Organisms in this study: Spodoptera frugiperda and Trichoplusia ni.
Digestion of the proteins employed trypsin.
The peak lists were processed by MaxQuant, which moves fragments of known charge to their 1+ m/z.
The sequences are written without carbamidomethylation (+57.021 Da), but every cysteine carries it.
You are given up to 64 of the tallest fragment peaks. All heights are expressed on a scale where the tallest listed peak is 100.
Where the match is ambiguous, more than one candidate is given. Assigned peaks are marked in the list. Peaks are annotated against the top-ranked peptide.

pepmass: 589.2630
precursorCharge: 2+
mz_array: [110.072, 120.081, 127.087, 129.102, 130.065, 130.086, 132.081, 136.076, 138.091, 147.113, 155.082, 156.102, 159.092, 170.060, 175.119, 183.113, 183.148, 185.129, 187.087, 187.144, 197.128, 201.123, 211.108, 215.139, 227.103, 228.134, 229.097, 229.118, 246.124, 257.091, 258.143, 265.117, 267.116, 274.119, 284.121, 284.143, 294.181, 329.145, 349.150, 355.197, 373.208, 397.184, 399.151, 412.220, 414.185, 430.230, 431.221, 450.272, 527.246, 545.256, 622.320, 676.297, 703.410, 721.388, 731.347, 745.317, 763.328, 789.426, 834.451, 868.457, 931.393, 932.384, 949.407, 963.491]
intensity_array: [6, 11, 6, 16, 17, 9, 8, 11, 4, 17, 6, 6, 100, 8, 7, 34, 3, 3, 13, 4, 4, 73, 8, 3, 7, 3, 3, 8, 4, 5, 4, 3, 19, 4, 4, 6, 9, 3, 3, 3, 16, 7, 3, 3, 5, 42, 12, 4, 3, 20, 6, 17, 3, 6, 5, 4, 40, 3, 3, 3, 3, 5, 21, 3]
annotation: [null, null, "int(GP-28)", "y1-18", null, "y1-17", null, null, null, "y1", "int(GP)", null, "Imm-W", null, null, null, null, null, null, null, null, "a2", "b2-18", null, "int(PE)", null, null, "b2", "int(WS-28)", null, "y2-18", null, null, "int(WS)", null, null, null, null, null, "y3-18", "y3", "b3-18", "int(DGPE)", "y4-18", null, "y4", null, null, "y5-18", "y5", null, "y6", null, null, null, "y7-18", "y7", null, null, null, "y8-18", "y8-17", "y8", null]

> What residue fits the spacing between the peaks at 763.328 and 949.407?
Gap: 186.079 | Match: tryptophan (W) | Residue mass: 186.079

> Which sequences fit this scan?
EVWSMDGPEK - very strong, 99%